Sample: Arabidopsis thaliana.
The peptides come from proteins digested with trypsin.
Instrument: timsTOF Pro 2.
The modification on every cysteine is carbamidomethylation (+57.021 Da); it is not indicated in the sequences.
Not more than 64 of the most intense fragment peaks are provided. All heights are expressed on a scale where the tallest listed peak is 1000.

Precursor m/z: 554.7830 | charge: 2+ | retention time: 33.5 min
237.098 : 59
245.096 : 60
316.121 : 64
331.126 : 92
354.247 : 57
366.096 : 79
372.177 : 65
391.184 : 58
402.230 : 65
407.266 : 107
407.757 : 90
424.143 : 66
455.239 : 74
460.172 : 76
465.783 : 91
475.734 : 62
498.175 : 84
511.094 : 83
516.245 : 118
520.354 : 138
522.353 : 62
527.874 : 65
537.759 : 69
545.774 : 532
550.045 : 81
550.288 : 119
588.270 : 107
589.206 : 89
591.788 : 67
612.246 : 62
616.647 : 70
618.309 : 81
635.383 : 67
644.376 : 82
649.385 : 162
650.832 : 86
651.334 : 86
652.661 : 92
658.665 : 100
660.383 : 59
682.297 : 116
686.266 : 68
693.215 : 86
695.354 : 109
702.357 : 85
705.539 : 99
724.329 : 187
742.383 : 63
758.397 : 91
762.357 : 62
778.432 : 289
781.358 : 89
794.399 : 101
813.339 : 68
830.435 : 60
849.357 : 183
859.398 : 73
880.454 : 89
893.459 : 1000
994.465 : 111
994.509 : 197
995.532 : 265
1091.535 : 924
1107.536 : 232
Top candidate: NTDEEIFIK (prob. 99%)
Modifications: none; Monoisotopic mass: 1107.5448 Da; Precursor mass error: +6.0 ppm; Matched intensity: 35%; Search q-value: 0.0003; Source protein: RGG repeats nuclear RNA binding protein C (RGGC, Q9LVT8); Residues: 273-281; Measured neutral mass: 1107.551 Da
Peak annotations: 331.126 b3, 372.177 int(EEI), 407.266 y3, 460.172 b4, 520.354 y4, 545.774 p-H2O 2+, 589.206 b5, 649.385 y5, 778.432 y6, 849.357 b7, 893.459 y7, 994.509 y8